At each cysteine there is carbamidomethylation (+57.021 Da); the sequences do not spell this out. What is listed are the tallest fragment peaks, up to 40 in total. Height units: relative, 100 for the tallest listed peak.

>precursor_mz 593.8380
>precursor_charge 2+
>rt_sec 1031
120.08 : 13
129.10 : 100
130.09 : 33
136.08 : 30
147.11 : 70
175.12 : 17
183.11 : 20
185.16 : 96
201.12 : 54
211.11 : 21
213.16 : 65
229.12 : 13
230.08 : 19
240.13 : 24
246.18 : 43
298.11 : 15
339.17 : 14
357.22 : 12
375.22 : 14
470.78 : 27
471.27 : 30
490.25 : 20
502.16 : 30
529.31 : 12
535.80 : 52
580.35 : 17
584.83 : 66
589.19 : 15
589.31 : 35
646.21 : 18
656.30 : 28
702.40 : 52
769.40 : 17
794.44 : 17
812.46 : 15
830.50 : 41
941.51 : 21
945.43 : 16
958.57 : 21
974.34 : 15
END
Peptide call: EVQKIVDEVK
Match confidence: 99%
Molecular formula: C52H91N13O18 | Share of listed intensity explained: 69% | Bond coverage: 9 of 9 | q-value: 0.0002 | Protein match: Cystatin-B (Cstb, A0A2B4SZ04) | Protein positions: 15-24 | Observed mass: 1185.661 Da | Order not shown by the fragments: none
Peak assignments: y1-H2O 129.10, y1-NH3 130.09, y1 147.11, internal-IV-CO 185.16, a2 201.12, b2-H2O 211.11, internal-IV 213.16, b2 229.12, y2 246.18, b3-H2O 339.17, y3 375.22, y8-H2O 2+ 470.78, y8-NH3 2+ 471.27, y4 490.25, y9 2+ 529.31, b5-H2O 580.35, parent-H2O 2+ 584.83, y5 589.31, y6 702.40, b7-H2O 794.44, b7 812.46, y7 830.50

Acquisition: The digestion used trypsin. For these spectra the fragmentation method was HCD.